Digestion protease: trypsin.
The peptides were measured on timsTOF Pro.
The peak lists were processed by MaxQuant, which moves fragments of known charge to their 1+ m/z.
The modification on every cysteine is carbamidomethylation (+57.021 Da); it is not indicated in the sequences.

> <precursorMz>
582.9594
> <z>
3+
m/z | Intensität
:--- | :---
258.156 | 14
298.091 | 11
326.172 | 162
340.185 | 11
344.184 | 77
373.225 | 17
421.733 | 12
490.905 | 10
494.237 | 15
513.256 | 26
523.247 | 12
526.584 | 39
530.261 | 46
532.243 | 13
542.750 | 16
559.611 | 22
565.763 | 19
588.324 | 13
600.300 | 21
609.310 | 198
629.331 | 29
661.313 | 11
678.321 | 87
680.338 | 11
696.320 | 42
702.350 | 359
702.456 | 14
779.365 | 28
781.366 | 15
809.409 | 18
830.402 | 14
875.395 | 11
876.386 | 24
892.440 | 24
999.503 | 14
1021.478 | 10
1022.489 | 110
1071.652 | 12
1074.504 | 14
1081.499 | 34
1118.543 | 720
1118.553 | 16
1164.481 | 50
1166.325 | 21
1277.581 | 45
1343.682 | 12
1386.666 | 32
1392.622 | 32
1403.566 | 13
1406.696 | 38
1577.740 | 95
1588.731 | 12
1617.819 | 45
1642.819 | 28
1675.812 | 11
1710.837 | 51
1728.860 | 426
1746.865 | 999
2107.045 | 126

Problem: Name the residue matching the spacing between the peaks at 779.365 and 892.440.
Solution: The residue mass of leucine or isoleucine (L/I) is 113.084, which matches the gap of 113.075.

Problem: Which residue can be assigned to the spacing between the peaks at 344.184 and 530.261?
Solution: The residue matching the gap of 186.077 is tryptophan (W), residue mass 186.079.

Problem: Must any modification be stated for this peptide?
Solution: Modified: yes (hydroxyisobutyrylation on K2).

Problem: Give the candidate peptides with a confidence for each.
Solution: EK[hydroxyisobutyryl]WVPEITHHCPK (0.90)

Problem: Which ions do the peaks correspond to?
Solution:
  326.172 b(2)-H2O
  340.185 internal-PEI
  344.184 b(2)
  523.247 y(4)-H2O
  530.261 b(3)
  600.300 y(10)-H2O^2
  609.310 y(10)^2
  629.331 b(4)
  678.321 y(5)
  702.350 y(11)^2
  779.365 y(6)
  809.409 y(12)^2
  892.440 y(7)
  1021.478 y(8)
  1118.543 y(9)
  1343.682 b(10)
  1386.666 y(11)-NH3
  1617.819 y(12)
  1746.865 prec

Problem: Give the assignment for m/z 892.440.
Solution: The signal at m/z 892.440 is annotated y(7): the last 7 residues (ITHHCPK), charge 1+.

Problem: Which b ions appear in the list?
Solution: b2, b3, b4 and b10.